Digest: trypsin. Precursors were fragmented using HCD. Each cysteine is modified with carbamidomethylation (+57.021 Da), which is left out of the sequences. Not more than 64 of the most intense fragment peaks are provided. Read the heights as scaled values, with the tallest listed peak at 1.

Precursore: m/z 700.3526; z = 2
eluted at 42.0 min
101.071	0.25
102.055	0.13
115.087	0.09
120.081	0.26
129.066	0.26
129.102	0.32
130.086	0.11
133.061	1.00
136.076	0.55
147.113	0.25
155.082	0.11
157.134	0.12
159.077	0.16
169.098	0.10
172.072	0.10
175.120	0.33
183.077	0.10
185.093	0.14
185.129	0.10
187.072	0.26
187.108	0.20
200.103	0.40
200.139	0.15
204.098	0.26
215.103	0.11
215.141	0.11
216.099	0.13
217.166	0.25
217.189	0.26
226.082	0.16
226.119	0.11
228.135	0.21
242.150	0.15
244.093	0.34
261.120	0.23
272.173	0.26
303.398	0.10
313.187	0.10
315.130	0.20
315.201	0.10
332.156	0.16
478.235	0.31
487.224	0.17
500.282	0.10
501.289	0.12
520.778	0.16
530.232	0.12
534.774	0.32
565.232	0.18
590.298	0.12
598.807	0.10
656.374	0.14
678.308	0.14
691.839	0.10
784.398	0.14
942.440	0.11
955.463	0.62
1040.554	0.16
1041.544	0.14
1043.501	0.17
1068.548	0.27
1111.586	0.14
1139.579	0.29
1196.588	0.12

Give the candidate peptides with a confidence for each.
TNDRPSIGNLAGAN
Confidence: almost certain, 99%

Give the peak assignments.
y1 = 133.061, y2-NH3 = 187.072, int AGA = 200.103, y2 = 204.098, b2 = 216.099, int LAG = 242.150, y3-NH3 = 244.093, y3 = 261.120, int LAGA = 313.187, y4-NH3 = 315.130, y4 = 332.156, b9²⁺ = 478.235, b4 = 487.224, b10²⁺ = 534.774, b12-NH3²⁺ = 590.298, b12²⁺ = 598.807, prec-NH3²⁺ = 691.839, b7 = 784.398, b9 = 955.463, a10 = 1040.554, b10 = 1068.548, a11 = 1111.586, b11 = 1139.579, b12 = 1196.588

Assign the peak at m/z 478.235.
The peak at m/z 478.235 comes from b9²⁺, that is, the first 9 residues (TNDRPSIGN), charge 2+.

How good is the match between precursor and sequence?
The calculated value is m/z 700.3499, and the resulting error is +3.9 ppm.

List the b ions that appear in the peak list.
b2, b4, b7, b9, b10, b11 and b12.